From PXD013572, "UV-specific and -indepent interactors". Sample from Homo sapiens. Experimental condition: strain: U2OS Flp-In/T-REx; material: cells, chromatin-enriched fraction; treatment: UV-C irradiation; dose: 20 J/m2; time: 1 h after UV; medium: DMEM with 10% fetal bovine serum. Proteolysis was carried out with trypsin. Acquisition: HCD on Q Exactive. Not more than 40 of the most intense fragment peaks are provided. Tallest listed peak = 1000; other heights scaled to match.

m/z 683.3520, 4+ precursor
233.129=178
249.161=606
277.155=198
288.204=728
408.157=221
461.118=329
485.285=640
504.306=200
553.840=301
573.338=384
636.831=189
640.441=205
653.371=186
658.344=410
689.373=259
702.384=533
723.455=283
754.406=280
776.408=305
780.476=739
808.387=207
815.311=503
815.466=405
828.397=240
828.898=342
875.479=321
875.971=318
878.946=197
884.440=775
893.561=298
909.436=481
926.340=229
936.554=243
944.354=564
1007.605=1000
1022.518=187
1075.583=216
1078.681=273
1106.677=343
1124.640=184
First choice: HLFVHIGQSSPSYSDPYLEAVDIR [60%]
Precursor neutral mass: 2729.379 Da
Assignments: y2+ 288.20; y5+ 573.34; b12-H2O++ 636.83; y6+ 702.38; y7+ 815.47; b15++ 828.40; b15++ M+1 828.90; y9+ 1075.58